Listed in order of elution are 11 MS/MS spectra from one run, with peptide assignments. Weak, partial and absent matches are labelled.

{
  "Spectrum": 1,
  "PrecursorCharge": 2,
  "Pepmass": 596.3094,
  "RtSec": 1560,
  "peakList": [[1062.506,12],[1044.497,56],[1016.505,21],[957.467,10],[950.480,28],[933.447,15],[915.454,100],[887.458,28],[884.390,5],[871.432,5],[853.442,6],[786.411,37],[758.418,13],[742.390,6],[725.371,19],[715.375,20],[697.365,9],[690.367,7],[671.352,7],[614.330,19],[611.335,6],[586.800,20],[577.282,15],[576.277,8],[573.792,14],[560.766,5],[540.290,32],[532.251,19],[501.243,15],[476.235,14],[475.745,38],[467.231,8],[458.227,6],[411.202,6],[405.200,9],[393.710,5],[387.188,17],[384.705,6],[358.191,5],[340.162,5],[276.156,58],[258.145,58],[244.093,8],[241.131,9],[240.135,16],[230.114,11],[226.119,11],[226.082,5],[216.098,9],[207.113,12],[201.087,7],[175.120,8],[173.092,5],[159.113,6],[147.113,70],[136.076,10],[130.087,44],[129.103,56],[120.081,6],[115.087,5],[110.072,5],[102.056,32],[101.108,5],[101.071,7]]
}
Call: TRNELTAEEK at M+1 - fairly confident, 90%
Mods: none
Monoisotopic mass: 1189.5939 Da
Source protein: FACT complex subunit (A0A8V0X2U7)
Taxon: Gallus gallus
Ion assignments:
- b8, 915.454
- y1, 147.113
- y2, 276.156
- y2-18, 258.145
- b9, 1044.497
- y1-18, 129.103
- y1-17, 130.087
- b7, 786.411
- immonium E, 102.056
- a8, 887.458
- a9, 1016.505
- precursor-18^2, 586.800
- b6, 715.375
- b5, 614.330
- y3-18, 387.188
- y8, 933.447
- b4, 501.243
- y5, 577.282
- y4, 476.235
- a7, 758.418
- b2-17, 241.131
- b6-18, 697.365
- int. NE-28, 216.098
- y3, 405.200
- y8^2, 467.231
- int. NE, 244.093
- int. AE, 201.087
- y6, 690.367
- b7-18^2, 384.705
- b8^2, 458.227
- b7^2, 393.710
- int. TA, 173.092
- immonium K, 101.108
- int. NE-18, 226.082
- b6^2, 358.191

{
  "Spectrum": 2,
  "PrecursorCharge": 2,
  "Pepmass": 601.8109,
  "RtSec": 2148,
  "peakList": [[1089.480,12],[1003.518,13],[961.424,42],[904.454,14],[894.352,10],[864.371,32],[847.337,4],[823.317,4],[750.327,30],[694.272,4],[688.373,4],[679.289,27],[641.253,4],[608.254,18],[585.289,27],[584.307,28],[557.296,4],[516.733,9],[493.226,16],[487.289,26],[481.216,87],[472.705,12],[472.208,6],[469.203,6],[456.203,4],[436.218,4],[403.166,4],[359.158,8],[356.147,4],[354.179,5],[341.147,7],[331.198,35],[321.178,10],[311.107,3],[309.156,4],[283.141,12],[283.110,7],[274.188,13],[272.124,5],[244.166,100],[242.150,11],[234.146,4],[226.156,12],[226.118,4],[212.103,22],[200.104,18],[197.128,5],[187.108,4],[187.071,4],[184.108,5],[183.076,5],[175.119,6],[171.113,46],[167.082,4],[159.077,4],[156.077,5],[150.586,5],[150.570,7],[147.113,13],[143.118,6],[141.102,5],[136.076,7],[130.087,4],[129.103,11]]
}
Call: AQVSESQGQLR - tentative, 50%; something unlisted - tentative, 50%
Ion assignments:
- b2, 200.104
- y8, 904.454
- y9, 1003.518
- y1, 175.119
- b2-17, 183.076
- y6, 688.373

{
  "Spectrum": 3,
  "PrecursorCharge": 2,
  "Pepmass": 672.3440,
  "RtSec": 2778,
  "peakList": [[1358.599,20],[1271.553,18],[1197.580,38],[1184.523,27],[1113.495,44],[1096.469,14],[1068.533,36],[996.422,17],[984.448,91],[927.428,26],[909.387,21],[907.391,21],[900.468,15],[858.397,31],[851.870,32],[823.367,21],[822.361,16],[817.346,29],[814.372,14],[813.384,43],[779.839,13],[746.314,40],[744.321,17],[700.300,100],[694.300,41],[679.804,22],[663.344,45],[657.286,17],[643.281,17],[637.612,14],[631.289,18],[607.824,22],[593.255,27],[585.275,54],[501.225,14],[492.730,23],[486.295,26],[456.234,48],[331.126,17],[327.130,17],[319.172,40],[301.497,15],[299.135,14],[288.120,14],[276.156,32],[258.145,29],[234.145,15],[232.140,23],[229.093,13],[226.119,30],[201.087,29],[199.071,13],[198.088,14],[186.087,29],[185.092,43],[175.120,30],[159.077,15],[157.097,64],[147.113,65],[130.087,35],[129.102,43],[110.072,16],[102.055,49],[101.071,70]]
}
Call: ESNIEREPLEK - confident, 99%
Mods: none
Monoisotopic mass: 1342.6729 Da
Source protein: Succinate dehydrogenase assembly factor 4, mitochondrial (SDHAF4, A0A8V0X9I2)
Taxon: Gallus gallus
Ion assignments:
- y1, 147.113
- a1, 102.055
- precursor-18^2, 663.344
- y1-18, 129.102
- b10, 1197.580
- b9, 1068.533
- y1-17, 130.087
- y2, 276.156
- b7, 858.397
- y2-18, 258.145
- y4, 486.295
- y10^2, 607.824
- b3, 331.126
- b2-18, 199.071

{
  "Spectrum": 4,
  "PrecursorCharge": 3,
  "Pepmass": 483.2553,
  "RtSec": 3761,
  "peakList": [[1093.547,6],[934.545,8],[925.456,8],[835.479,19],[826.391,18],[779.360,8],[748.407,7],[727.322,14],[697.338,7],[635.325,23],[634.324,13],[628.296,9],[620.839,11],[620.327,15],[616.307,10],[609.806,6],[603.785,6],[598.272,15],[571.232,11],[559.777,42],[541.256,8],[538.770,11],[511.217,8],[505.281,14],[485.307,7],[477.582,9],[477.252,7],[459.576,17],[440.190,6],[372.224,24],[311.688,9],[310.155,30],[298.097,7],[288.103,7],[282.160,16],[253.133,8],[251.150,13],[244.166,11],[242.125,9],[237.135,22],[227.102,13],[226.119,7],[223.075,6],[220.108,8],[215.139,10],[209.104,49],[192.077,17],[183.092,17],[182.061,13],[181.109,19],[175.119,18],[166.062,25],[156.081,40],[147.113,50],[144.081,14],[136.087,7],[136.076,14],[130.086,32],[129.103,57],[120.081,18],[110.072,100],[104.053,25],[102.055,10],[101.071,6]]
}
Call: AHSSM(cam)VGVHLPQK - doubtful, 35%; AHSSMVGVH(cam)LPQK - doubtful, 10%; something unlisted - tentative, 55%
Too few site-determining ions to place the modification firmly.
Ion assignments for the first candidate:
- immonium H, 110.072
- y1-18, 129.103
- y1, 147.113
- b2, 209.104
- y1-17, 130.086
- immonium M, 104.053
- y3, 372.224
- a2, 181.109
- b8, 826.391
- y12^3, 459.576
- y11^2, 620.327
- b7, 727.322
- b5, 571.232
- b10^2, 538.770
- precursor-17^3, 477.582
- y5^2, 311.688
- y4, 485.307
- precursor-18^3, 477.252
- immonium Q, 101.071

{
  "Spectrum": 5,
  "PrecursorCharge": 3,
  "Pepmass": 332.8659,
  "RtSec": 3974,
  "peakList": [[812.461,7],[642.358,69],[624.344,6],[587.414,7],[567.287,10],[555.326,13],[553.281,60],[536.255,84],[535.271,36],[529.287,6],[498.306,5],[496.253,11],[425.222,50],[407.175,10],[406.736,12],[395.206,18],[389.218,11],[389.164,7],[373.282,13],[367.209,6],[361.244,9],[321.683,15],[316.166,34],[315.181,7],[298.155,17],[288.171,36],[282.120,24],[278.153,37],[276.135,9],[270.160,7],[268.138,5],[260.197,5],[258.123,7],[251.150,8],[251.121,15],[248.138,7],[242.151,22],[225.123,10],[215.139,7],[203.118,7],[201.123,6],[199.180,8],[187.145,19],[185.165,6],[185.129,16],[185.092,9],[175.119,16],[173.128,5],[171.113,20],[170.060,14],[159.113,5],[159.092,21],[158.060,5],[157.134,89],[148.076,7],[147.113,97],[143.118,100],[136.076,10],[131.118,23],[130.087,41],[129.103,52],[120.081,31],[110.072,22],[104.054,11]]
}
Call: ALGLSGHLTK - confident, 99%
Mods: none
Monoisotopic mass: 995.5764 Da
Source protein: Anaphase-promoting complex subunit 1 (ANAPC1, A0A8V0ZB40)
Taxon: Gallus gallus
Ion assignments:
- y1, 147.113
- a2, 157.134
- y6, 642.358
- y1-18, 129.103
- y1-17, 130.087
- int. SGH, 282.120
- b3, 242.151
- immonium H, 110.072
- int. LSGH, 395.206
- b2, 185.129
- y6^2, 321.683
- y5, 555.326
- y8^2, 406.736
- y3, 361.244
- y8, 812.461
- y6-18, 624.344
- y4, 498.306

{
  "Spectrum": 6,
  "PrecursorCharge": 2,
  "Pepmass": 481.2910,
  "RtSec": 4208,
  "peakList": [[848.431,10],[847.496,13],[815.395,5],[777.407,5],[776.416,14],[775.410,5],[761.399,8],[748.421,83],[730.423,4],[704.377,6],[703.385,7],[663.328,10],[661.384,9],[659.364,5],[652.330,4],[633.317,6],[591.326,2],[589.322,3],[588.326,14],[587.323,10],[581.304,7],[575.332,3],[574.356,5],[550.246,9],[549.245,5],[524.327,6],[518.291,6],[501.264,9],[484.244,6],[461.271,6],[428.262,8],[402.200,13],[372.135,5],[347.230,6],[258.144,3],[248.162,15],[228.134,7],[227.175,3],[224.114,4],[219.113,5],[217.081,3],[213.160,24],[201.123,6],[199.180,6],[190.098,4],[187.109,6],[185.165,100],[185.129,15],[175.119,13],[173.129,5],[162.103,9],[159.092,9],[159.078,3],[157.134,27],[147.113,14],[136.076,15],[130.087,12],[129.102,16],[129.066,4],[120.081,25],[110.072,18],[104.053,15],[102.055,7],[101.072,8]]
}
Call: LVSSLNVTK at M+1 - confident, 99%
Mods: none
Monoisotopic mass: 959.5651 Da
Source protein: Zinc finger protein 407 (ZNF407, A0A8V0XA53)
Taxon: Gallus gallus
Ion assignments:
- a2, 185.165
- y7, 748.421
- b2, 213.160
- y1-18, 129.102
- y2, 248.162
- y1, 147.113
- int. SSLN, 402.200
- y8, 847.496
- y1-17, 130.087
- y6, 661.384
- int. LN, 228.134
- y4, 461.271
- int. SL, 201.123
- int. VS, 187.109
- y3, 347.230
- y5, 574.356
- int. SL-28, 173.129

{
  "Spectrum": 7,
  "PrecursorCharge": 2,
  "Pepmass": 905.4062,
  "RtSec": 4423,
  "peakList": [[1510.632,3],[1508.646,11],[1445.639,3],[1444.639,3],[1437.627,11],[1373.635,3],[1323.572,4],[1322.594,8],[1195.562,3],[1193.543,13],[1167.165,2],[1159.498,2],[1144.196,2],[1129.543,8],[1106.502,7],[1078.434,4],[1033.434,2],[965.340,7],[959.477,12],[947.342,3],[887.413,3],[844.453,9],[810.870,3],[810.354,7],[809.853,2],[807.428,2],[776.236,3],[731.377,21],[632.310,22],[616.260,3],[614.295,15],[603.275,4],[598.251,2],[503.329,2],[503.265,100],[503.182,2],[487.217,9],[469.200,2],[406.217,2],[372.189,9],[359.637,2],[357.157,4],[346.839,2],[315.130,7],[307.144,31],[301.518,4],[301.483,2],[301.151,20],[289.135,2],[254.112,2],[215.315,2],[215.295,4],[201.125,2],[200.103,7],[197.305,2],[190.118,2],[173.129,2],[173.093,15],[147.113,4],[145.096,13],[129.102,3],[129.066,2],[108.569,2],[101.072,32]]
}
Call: TAQADESM(ox)DIVEPVC(cam)K at M+1 - confident, 99%
Mods: oxidation on M8 and carbamidomethylation on C15
Monoisotopic mass: 1807.7968 Da
Source protein: Ubiquitin carboxyl-terminal hydrolase 16 (USP16, A0A8V0Y5F1)
Taxon: Gallus gallus
Ion assignments:
- y4, 503.265
- immonium Q, 101.072
- y2, 307.144
- y5, 632.310
- y6, 731.377
- b3, 301.151
- b2, 173.093
- y5-18, 614.295
- a2, 145.096
- y10, 1193.543
- y8, 959.477
- y12, 1437.627
- y13, 1508.646
- b4, 372.189
- b5, 487.217
- y7, 844.453
- y11, 1322.594
- int. AQ, 200.103
- int. QAD, 315.130
- b9, 965.340
- y14-17^2, 810.354
- y9, 1106.502
- int. PVC(cam), 357.157
- y1, 147.113
- b10, 1078.434
- b6, 616.260
- y12-64, 1373.635
- b9-18, 947.342
- y1-18, 129.102
- y14-18^2, 809.853
- b6-18, 598.251
- b11-18, 1159.498
- y2-18, 289.135
- b5-18, 469.200
- y3, 406.217

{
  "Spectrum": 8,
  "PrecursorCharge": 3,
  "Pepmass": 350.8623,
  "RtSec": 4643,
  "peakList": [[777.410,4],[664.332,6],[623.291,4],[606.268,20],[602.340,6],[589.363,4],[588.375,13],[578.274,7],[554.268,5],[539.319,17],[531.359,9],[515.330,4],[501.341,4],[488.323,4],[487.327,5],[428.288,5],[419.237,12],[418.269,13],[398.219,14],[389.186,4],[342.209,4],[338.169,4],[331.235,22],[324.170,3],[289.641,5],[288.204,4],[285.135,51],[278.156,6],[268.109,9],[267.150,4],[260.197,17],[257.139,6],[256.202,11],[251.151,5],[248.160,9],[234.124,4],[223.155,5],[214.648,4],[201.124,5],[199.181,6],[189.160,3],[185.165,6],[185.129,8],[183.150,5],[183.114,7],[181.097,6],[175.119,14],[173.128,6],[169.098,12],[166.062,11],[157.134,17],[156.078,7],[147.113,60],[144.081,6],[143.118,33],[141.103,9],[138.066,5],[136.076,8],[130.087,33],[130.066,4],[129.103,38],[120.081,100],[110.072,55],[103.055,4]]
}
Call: FHIN(-nh3)QPALK - tentative, 55%; FHINQ(-nh3)PALK - doubtful, 20%; something unlisted - doubtful, 25%
Too few site-determining ions to place the modification firmly.
Ion assignments for the first candidate:
- immonium F, 120.081
- y1, 147.113
- immonium H, 110.072
- b2, 285.135
- y1-18, 129.103
- y1-17, 130.087
- y3, 331.235
- b5-17, 606.268
- y5-17, 539.319
- y2, 260.197
- int. AL-28, 157.134
- b3, 398.219
- int. PA, 169.098
- int. PA-28, 141.103
- int. AL, 185.129
- a2, 257.139
- int. HI, 251.151
- int. HI-28, 223.155
- y4, 428.288
- y4^2, 214.648
- b5, 623.291

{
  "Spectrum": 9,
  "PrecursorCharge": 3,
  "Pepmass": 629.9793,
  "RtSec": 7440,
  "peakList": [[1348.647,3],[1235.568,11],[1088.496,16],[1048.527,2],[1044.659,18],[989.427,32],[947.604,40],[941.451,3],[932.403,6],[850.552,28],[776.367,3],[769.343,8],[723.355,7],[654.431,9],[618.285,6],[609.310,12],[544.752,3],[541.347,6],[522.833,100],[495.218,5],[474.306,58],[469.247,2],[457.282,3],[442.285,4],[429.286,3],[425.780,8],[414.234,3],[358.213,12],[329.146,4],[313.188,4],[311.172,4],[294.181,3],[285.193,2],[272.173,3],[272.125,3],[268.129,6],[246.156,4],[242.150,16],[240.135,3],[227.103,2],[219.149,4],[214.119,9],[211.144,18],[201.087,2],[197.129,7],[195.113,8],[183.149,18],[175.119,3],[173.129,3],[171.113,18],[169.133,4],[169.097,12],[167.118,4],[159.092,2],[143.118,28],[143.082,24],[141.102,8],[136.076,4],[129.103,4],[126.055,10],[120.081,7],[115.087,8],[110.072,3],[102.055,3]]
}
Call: GIAAEPLFVGYC(cam)PHEAR at M+1 - confident, 99%
Mods: carbamidomethylation on C12
Monoisotopic mass: 1885.9145 Da
Source protein: Beta-hexosaminidase (HEXB, F1NTQ2)
Taxon: Gallus gallus
Ion assignments:
- y8, 989.427
- a2, 143.118
- b2, 171.113
- b3, 242.150
- y9, 1088.496
- int. PLF, 358.213
- y5, 609.310
- y10, 1235.568
- y6, 769.343
- y12^2, 723.355
- immonium F, 120.081
- y10^2, 618.285
- y7, 932.403
- y8^2, 495.218
- b4, 313.188
- y2, 246.156
- immonium Y, 136.076
- immonium H, 110.072
- y1, 175.119
- int. AAE, 272.125
- y9^2, 544.752
- int. PLFV, 457.282
- immonium E, 102.055
- y11, 1348.647
- a4, 285.193

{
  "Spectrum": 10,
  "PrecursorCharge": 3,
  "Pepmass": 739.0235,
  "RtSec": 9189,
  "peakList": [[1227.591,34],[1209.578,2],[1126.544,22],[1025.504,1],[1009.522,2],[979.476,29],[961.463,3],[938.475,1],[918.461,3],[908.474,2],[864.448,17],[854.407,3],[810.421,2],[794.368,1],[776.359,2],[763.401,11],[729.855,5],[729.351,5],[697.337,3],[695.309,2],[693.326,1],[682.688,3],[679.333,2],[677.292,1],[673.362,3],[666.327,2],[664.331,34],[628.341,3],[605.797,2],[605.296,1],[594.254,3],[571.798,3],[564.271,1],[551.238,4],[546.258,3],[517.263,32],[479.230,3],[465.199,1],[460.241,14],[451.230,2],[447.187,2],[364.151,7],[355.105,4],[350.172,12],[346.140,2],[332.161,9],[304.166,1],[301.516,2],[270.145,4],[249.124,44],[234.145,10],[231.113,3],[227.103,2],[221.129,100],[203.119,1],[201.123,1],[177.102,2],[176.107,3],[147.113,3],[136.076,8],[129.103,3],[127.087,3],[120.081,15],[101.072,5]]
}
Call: SSNEPPKTFTFDTVFGPESK - confident, 99%
Mods: none
Monoisotopic mass: 2214.0481 Da
Ion assignments:
- int. TF-28, 221.129
- int. TF, 249.124
- y6, 664.331
- y11, 1227.591
- y5, 517.263
- y9, 979.476
- y10, 1126.544
- y8, 864.448
- immonium F, 120.081
- y4, 460.241
- int. TFT, 350.172
- y7, 763.401
- y2, 234.145
- int. TFT-18, 332.161
- int. TFD, 364.151
- y13-18^2 13C, 729.855
- y13-18^2, 729.351
- y1-18, 129.103
- b6-18, 594.254
- y9-18, 961.463
- int. TF-18, 231.113
- y1, 147.113
- int. TFD-18, 346.140
- y11-18, 1209.578
- int. EP, 227.103
- y11-18^2, 605.296
- int. VFG, 304.166
- int. TV, 201.123
- int. TFDT, 465.199

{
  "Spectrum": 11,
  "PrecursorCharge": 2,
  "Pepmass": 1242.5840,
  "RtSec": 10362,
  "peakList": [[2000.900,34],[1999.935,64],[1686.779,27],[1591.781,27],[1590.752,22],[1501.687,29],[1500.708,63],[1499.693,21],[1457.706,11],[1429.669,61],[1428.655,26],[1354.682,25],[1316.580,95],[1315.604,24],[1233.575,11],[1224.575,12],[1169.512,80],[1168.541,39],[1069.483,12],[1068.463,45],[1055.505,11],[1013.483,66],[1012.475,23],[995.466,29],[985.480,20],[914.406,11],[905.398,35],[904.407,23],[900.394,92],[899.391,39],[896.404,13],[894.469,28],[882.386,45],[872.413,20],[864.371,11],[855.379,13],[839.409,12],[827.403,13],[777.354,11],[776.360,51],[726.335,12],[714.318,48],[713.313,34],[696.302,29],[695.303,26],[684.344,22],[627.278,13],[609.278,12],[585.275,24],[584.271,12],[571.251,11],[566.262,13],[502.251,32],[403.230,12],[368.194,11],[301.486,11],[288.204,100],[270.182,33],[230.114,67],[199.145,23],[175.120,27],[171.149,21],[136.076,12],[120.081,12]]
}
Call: VVAAGSPTDWALFTYEGNSN(deam)DLR - leaning, 80%; VVAAGSPTDWALFTYEGN(deam)SNDLR - doubtful, 15%
Too few site-determining ions to place the modification firmly.
Source protein: Drebrin like (DBNL, A0A8V0Z2V6)
Taxon: Gallus gallus
Ion assignments for the first candidate:
- y2, 288.204
- y11, 1316.580
- y10, 1169.512
- y17, 1999.935
- y13, 1500.708
- y12, 1429.669
- y7, 776.360
- y9, 1068.463
- y8, 905.398
- b3, 270.182
- y14, 1686.779
- y1, 175.120
- b2, 199.145
- a2, 171.149
- y3, 403.230
- immonium Y, 136.076
- immonium F, 120.081
- int. PTDWA, 571.251
- precursor-18^2, 1233.575

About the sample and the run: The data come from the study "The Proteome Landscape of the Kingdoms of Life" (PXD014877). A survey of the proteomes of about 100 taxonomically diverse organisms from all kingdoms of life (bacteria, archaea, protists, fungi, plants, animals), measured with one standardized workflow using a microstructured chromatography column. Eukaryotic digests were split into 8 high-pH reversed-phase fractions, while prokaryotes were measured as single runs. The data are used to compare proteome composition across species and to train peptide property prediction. Experimental condition: organism: Gallus gallus; fraction: high-pH fraction 7. Protein cleavage by trypsin. Instrument and fragmentation method: Q Exactive, HCD.